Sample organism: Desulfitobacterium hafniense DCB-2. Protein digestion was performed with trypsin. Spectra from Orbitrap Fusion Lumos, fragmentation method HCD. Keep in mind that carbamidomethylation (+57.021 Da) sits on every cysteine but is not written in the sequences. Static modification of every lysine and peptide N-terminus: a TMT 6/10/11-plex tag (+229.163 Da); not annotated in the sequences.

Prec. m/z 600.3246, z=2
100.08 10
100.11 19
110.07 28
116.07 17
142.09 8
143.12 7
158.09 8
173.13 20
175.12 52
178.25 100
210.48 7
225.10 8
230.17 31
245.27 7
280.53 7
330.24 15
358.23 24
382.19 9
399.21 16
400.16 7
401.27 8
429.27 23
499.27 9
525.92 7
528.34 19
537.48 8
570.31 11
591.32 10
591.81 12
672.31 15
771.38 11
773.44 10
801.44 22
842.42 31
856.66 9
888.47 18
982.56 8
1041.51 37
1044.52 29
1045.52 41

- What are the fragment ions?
  110.07 Imm-H; 158.09 y1-17; 175.12 y1; 225.10 internal-SH; 230.17 intact tag; 330.24 a1; 358.23 b1; 382.19 y3-17; 399.21 y3; 401.27 a2; 429.27 b2; 528.34 b3; 591.32 parent-18^2; 591.81 parent-17^2; 672.31 y6; 771.38 y7; 773.44 a6; 801.44 b6; 842.42 y8; 888.47 b7

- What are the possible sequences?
  QAVSGESHR
Match probability: 99%
Close rivals: none close

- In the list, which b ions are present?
  b1, b2, b3, b6 and b7.

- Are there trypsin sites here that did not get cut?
  No missed sites.

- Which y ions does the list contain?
  y1, y3, y6, y7 and y8.